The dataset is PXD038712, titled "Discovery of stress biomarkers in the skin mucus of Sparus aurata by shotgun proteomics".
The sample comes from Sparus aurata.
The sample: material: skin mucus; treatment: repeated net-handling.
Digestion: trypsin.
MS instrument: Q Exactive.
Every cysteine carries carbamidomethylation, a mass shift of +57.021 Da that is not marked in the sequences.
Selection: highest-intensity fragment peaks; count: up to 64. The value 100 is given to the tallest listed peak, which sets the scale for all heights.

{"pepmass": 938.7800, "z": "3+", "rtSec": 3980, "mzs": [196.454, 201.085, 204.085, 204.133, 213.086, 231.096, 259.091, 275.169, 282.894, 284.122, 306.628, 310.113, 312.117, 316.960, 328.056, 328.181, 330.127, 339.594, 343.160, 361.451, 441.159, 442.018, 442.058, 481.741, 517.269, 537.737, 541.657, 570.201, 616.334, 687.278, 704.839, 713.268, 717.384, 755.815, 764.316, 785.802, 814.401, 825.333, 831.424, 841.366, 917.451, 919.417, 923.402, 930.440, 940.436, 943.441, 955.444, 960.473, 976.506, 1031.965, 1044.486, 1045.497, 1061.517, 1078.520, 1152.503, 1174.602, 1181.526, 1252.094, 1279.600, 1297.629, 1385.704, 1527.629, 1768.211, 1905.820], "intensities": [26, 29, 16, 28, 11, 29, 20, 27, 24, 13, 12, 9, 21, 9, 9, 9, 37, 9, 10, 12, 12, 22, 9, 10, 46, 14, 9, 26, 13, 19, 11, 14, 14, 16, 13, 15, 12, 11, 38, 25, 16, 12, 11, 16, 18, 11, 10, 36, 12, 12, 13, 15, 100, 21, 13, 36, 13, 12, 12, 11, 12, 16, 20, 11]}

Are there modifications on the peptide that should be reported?
None to report.

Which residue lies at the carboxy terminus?
Residue: lysine (K).

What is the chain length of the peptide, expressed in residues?
A total of 25 residues.

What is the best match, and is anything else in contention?
EEAEEVKPEEQNDLLTENTVNQAGK [99%]

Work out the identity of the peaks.
204.133 y2, 275.169 y3, 517.269 y5, 616.334 y6, 717.384 y7, 831.424 y8, 960.473 y9, 1061.517 y10, 1174.602 y11, 259.091 b2, 330.127 b3, 687.278 b6, 1527.629 b13, 764.316 b13^2, 814.401 y8-NH3, 943.441 y9-NH3, 1044.486 y10-NH3, 312.117 b3-H2O, 441.159 b4-H2O, 570.201 b5-H2O, 1152.503 b10-H2O, 755.815 b13-NH3^2, 919.417 b16-NH3^2, 231.096 a2, 201.085 EA internal, 343.160 NDL internal, 713.268 PEEQND internal, 1045.497 y10-NH3 M+1

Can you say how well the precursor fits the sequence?
The calculated value is m/z 938.7807, and the resulting error is -0.8 ppm.